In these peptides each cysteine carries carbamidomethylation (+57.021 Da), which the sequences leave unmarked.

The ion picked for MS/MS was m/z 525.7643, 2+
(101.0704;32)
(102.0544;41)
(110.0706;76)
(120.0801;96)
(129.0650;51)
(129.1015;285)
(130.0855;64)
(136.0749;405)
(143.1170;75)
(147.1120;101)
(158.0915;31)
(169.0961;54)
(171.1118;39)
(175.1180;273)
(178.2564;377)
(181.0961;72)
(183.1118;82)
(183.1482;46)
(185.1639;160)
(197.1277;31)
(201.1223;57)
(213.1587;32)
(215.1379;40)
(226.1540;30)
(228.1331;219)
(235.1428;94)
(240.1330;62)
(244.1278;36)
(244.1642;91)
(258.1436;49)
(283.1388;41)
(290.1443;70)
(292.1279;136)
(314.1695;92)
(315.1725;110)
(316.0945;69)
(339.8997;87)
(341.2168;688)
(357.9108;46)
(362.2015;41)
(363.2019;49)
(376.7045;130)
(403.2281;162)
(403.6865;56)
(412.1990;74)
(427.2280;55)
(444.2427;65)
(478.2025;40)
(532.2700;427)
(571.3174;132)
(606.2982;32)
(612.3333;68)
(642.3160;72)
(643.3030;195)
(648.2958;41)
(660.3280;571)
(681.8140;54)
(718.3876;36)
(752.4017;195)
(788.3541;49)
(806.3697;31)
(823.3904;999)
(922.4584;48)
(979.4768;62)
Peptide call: AGVYQELDR, probability 99%
Modifications: none; Calculated monoisotopic mass: 1049.5142 Da; Precursor mass error: -0.1 ppm; Bonds covered: 8 of 8; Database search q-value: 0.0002; Order not fixed by the main ion series: none
Peak assignments:
(101.0704;32) = a2
(102.0544;41) = imm E
(110.0706;76) = unassigned
(120.0801;96) = unassigned
(129.0650;51) = b2
(129.1015;285) = unassigned
(130.0855;64) = unassigned
(136.0749;405) = imm Y
(143.1170;75) = unassigned
(147.1120;101) = unassigned
(158.0915;31) = y1-NH3
(169.0961;54) = unassigned
(171.1118;39) = unassigned
(175.1180;273) = y1
(178.2564;377) = unassigned
(181.0961;72) = unassigned
(183.1118;82) = unassigned
(183.1482;46) = unassigned
(185.1639;160) = unassigned
(197.1277;31) = unassigned
(201.1223;57) = unassigned
(213.1587;32) = unassigned
(215.1379;40) = unassigned
(226.1540;30) = unassigned
(228.1331;219) = b3
(235.1428;94) = unassigned
(240.1330;62) = unassigned
(244.1278;36) = unassigned
(244.1642;91) = unassigned
(258.1436;49) = unassigned
(283.1388;41) = unassigned
(290.1443;70) = y2
(292.1279;136) = internal YQ
(314.1695;92) = unassigned
(315.1725;110) = unassigned
(316.0945;69) = unassigned
(339.8997;87) = unassigned
(341.2168;688) = unassigned
(357.9108;46) = unassigned
(362.2015;41) = unassigned
(363.2019;49) = unassigned
(376.7045;130) = unassigned
(403.2281;162) = y3
(403.6865;56) = y6-NH3²⁺
(412.1990;74) = y6²⁺
(427.2280;55) = unassigned
(444.2427;65) = unassigned
(478.2025;40) = unassigned
(532.2700;427) = y4
(571.3174;132) = unassigned
(606.2982;32) = unassigned
(612.3333;68) = unassigned
(642.3160;72) = y5-H2O
(643.3030;195) = y5-NH3
(648.2958;41) = b6
(660.3280;571) = y5
(681.8140;54) = unassigned
(718.3876;36) = unassigned
(752.4017;195) = unassigned
(788.3541;49) = unassigned
(806.3697;31) = y6-NH3
(823.3904;999) = y6
(922.4584;48) = y7
(979.4768;62) = y8

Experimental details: Digestion: trypsin. Mass spectrometer: Orbitrap Fusion Lumos. Fragmentation method: HCD.